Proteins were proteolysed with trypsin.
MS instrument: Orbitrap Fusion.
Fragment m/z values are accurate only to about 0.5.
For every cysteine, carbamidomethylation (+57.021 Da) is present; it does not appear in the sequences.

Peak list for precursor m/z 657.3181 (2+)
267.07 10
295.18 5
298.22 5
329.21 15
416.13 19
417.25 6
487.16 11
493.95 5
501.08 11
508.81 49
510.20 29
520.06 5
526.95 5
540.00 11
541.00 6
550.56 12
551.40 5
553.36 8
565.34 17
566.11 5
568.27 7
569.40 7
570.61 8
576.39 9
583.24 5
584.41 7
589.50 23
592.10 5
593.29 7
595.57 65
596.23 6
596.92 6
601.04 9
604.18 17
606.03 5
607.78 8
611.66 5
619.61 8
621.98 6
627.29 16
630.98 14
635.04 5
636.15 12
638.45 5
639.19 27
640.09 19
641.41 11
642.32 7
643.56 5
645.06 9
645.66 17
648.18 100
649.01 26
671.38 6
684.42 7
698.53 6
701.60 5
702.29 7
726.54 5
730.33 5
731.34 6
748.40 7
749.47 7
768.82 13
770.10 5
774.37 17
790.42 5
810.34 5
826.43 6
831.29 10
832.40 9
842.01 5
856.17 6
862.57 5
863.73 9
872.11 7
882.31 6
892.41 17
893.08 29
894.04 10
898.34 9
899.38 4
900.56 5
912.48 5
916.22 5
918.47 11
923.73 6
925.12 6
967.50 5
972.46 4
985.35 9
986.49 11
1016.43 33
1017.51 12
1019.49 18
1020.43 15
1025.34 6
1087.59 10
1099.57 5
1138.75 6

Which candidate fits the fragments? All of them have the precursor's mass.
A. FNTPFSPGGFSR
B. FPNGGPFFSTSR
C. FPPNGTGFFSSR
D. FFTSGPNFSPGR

It's D: FFTSGPNFSPGR.

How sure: confident, 99%
Peaks accounted for: 648.18 is precursor-H2O 2+; 510.20 is y10 2+; 416.13 is y4; 1019.49 is y10; 774.37 is y7; 329.21 is y3; 1020.43 is y10 isotope; 540.00 is b5; 918.47 is y9; 831.29 is y8; 267.07 is a2; 898.34 is b8; 985.35 is b9; 417.25 is y4 isotope; 295.18 is b2; 967.50 is b9-H2O; 899.38 is b8 isotope